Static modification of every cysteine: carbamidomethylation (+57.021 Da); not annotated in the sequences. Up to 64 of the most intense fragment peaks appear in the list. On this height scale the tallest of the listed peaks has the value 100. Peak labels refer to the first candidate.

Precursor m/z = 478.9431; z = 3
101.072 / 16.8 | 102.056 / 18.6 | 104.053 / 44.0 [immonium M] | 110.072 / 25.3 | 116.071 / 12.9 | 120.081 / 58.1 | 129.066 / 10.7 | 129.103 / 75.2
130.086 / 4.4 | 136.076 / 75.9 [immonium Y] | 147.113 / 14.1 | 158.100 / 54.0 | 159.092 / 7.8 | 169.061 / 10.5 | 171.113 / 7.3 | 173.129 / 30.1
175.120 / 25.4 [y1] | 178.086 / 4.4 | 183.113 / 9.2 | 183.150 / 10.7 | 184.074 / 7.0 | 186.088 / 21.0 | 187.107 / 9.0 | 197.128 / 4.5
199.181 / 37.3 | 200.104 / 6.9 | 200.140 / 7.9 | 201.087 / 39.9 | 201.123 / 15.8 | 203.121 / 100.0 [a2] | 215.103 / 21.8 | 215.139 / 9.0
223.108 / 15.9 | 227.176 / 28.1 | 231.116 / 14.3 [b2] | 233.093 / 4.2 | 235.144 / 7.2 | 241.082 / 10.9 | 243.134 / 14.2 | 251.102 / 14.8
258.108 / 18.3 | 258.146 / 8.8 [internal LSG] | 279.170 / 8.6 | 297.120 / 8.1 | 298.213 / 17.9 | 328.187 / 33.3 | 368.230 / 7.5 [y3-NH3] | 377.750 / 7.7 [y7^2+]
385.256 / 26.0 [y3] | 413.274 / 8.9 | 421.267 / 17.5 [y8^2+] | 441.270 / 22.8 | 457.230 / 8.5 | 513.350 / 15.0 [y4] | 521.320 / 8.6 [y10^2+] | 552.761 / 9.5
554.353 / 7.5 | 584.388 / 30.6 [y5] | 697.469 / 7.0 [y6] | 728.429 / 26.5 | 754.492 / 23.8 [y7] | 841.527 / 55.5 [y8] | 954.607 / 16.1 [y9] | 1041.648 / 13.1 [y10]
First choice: MVYSLSGLAKPIR (99%)
Modified residues: none
Backbone bonds with an ion: 10 of 12
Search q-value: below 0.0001
Protein: Ski8 (NCU03517, Q7RVN5)
Protein's organism: Neurospora crassa
Precursor neutral mass: 1433.807 Da

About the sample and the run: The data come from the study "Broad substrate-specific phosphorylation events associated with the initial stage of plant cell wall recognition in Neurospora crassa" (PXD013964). The sample comes from Neurospora crassa. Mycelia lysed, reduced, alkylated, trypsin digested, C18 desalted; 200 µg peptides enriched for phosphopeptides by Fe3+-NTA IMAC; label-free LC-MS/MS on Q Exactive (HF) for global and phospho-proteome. Sample conditions: strain: FGSC 2489; genotype: wild type; medium: Vogel's salts, pre-grown on 2% sucrose; treatment: D-galacturonic acid + L-rhamnose; dose: 1 mM each; time: 2 minute. Protease for the digest: trypsin.